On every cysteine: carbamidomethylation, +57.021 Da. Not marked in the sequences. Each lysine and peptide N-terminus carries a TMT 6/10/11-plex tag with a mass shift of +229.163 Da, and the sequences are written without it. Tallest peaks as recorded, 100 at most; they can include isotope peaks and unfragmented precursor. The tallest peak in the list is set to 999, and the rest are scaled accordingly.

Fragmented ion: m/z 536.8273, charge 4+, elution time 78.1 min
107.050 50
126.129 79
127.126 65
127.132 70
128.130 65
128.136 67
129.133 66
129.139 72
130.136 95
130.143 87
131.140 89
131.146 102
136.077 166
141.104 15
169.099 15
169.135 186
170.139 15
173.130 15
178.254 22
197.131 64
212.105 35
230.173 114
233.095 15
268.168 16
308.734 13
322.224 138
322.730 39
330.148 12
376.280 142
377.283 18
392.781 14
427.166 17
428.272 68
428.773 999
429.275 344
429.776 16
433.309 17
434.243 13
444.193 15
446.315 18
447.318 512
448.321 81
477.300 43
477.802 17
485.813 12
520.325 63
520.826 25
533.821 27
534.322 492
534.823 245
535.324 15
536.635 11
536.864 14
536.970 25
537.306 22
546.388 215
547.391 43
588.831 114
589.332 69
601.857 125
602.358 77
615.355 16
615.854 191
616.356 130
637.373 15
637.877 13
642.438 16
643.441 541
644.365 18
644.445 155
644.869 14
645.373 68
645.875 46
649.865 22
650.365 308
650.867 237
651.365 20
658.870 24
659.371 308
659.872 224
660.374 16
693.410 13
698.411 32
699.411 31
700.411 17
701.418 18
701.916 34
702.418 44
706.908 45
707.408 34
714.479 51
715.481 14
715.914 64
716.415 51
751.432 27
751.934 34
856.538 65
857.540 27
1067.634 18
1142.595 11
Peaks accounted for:
126.129 → tag reporter
127.126 → tag reporter
127.132 → tag reporter
128.130 → tag reporter
128.136 → tag reporter
129.133 → tag reporter
129.139 → tag reporter
130.136 → tag reporter
130.143 → tag reporter
131.140 → tag reporter
131.146 → tag reporter
136.077 → immonium Y
141.104 → internal AP-CO
169.099 → internal AP
169.135 → internal PV-CO
170.139 → internal PV-CO iso1
197.131 → internal PV
212.105 → internal PN
230.173 → intact tag
268.168 → internal APV
322.224 → y4++
322.730 → b2++
376.280 → y1+
377.283 → y1+ iso1
428.773 → b4++
429.275 → b4++ iso1
429.776 → b4++ iso2
447.318 → y2+
448.321 → y2+ iso1
477.300 → b5++
477.802 → b5++ iso1
534.322 → b6++
534.823 → b6++ iso1
535.324 → b6++ iso2
546.388 → y3+
547.391 → y3+ iso1
615.854 → b7++
616.356 → b7++ iso1
643.441 → y4+
644.445 → y4+ iso1
650.365 → b8-H2O++
650.867 → b8-H2O++ iso1
651.365 → b8-H2O++ iso2
659.371 → b8++
659.872 → b8++ iso1
660.374 → b8++ iso2
706.908 → b9-H2O++
707.408 → b9-H2O++ iso1
714.479 → y5+
715.481 → y5+ iso1
715.914 → b9++
716.415 → b9++ iso1
751.432 → b10++
751.934 → b10++ iso1
856.538 → b4+
857.540 → b4+ iso1
1067.634 → b6+
Best candidate: GKPDPNYSLAPVAK, probability 99%
Modifications: only the fixed ones
Elemental formula: C90[13C]12H165N20[15N]3O26
Theoretical neutral mass: 2143.2610 Da
Precursor mass error: +8.9 ppm
Bonds covered: 11 of 13
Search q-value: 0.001
From protein: Phosphoglycerate kinase (pgk, B8FXW2)
Organism: Desulfitobacterium hafniense
Order not shown by the fragments: G1-K2, P3-D4

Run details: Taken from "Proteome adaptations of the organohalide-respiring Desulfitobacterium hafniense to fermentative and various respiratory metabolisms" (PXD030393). The sample was prepared from Desulfitobacterium hafniense DCB-2. Sample conditions: strain: DCB-2; material: cells; extract: OFF-Gel peptide fraction; fraction: 11. Protease used: trypsin. MS instrument: Orbitrap Fusion Lumos | fragmentation: HCD.